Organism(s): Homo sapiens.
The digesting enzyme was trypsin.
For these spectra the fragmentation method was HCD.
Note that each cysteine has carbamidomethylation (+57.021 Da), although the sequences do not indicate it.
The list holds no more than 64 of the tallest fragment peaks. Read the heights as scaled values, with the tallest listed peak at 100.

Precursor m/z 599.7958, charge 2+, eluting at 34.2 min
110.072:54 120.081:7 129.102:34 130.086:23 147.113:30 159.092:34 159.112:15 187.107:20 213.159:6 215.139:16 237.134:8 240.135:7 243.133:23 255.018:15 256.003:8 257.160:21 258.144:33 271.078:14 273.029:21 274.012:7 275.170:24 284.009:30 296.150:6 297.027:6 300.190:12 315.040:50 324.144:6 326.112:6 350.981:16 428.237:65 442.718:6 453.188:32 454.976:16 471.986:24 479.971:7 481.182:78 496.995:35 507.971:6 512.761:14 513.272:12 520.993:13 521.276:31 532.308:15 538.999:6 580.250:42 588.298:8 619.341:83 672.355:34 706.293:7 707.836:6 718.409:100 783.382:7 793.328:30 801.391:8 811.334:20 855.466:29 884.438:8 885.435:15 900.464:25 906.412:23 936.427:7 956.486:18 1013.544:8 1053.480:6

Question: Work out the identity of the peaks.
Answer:
y1 +K 147.113
y2 +Q 275.170
y5 +GSI 532.308
y6 +S 619.341
y7 +V 718.409
y8 +H 855.466
y8++ 428.237
y9++ +W 521.276
b3 +[Acetyl]-DWH 481.182
b4 +V 580.250
b7 +SGS 811.334
y1-H2O 129.102
y1-NH3 130.086
y2-H2O 257.160
y2-NH3 258.144
y9-NH3++ 512.761
b2-H2O 326.112
b6-H2O 706.293
b7-H2O 793.328
b8-H2O 906.412
a3 453.188
internal VS-CO 159.112
internal VS 187.107
internal HV 237.134
internal WH-CO 296.150
internal WH 324.144
immonium H 110.072
immonium W 159.092

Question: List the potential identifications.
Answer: [Acetyl]-DWHVSGSIQK
Confidence in the match: 99%